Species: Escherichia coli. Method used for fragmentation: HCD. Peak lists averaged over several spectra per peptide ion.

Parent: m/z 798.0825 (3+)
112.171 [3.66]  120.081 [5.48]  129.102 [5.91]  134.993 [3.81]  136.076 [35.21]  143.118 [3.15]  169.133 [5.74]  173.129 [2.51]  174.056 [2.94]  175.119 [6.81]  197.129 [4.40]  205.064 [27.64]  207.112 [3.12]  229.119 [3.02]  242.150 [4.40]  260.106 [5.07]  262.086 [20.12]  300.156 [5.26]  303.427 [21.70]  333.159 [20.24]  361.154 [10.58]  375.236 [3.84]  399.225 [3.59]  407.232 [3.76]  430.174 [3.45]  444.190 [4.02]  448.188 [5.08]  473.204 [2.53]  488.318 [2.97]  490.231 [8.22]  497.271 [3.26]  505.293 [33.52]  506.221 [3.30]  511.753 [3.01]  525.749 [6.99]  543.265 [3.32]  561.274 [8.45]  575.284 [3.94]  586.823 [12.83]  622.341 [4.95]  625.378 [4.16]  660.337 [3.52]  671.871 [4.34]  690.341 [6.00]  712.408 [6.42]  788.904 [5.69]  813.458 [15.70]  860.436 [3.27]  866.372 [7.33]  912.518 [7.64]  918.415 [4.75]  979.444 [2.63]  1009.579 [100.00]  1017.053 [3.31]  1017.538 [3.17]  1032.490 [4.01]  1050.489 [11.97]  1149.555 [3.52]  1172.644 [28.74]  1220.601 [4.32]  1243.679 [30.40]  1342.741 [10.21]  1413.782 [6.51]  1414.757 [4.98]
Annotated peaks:
| m/z | ion |
|---|---|
| 175.119 | y1 |
| 375.236 | y3 |
| 488.318 | y4 |
| 625.378 | y5 |
| 712.408 | y6 |
| 813.458 | y7 |
| 407.232 | y7++ |
| 912.518 | y8 |
| 1009.579 | y9 |
| 505.293 | y9++ |
| 1172.644 | y10 |
| 586.823 | y10++ |
| 1243.679 | y11 |
| 622.341 | y11++ |
| 1342.741 | y12 |
| 671.871 | y12++ |
| 1413.782 | y13 |
| 205.064 | b2 |
| 262.086 | b3 |
| 361.154 | b4 |
| 448.188 | b5 |
| 561.274 | b6 |
| 866.372 | b8 |
| 979.444 | b9 |
| 1050.489 | b10 |
| 1149.555 | b11 |
| 1220.601 | b12 |
| 430.174 | b5-H2O |
| 497.271 | b6-CH4SO |
| 543.265 | b6-H2O |
| 1032.490 | b10-H2O |
| 333.159 | a4 |
| 169.133 | int PV-CO |
| 197.129 | int PV |
| 229.119 | int DL |
| 242.150 | int AVA |
| 300.156 | int DLA |
| 399.225 | int DLAV |
| 490.231 | int W[Trp->Kynurenin]DLA |
| 506.221 | int SLW[Trp->Kynurenin]D |
| 136.076 | immonium Y |
Proposed peptide: M[Oxidation]GGVSLW[Trp->Kynurenin]DLAVAYPVTSHLTVR (99%)
PTMs: oxidation on M1 and oxidation to kynurenine on W7; Calculated monoisotopic mass: 2391.2257 Da; From protein: Vitamin B12 transporter BtuB (btuB, P06129); Taxon: Escherichia coli; Order not shown by the fragments: M1-G2, W7-D8, T20-V21